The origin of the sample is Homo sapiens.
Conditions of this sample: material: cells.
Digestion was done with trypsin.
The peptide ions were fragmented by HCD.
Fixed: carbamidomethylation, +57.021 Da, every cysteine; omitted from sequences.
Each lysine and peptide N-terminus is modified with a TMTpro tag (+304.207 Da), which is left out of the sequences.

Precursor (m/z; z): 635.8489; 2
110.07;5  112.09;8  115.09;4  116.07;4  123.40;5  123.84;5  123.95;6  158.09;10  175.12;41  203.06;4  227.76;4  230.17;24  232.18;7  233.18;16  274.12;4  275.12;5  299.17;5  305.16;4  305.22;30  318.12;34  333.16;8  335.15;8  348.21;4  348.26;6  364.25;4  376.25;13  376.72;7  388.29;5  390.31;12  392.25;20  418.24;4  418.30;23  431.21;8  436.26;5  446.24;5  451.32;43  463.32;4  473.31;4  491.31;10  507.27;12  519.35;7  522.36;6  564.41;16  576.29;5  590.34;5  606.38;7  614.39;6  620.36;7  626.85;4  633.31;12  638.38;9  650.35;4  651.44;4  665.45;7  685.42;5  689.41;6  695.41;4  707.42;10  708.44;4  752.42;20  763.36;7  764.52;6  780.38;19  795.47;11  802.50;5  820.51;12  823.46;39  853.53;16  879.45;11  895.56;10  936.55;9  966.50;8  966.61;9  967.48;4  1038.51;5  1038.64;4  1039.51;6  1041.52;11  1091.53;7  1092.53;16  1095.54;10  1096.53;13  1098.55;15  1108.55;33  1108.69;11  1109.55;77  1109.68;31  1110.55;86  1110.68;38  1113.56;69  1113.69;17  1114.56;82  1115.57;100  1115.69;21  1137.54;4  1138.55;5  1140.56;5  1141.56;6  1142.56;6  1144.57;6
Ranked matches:
1) SVFGGAICR (99%)
PTMs: only the fixed ones
Chemical formula: C49[13C]7H92N14[15N]2O15S
Monoisotopic mass: 1269.6824 Da
Species: Homo sapiens
Neutral mass: 1269.683 Da
Order taken from the database: none
What each peak is: 175.12 -> y1, 335.15 -> y2, 576.29 -> y5, 633.31 -> y6, 780.38 -> y7, 879.45 -> y8, 392.25 -> b1, 491.31 -> b2, 638.38 -> b3, 695.41 -> b4, 752.42 -> b5, 823.46 -> b6, 936.55 -> b7, 158.09 -> y1-NH3, 318.12 -> y2-NH3, 431.21 -> y3-NH3, 763.36 -> y7-NH3, 473.31 -> b2-H2O, 364.25 -> a1, 463.32 -> a2, 795.47 -> a6, 626.85 -> parent-H2O++, 112.09 -> imm R-NH3, 305.22 -> whole tag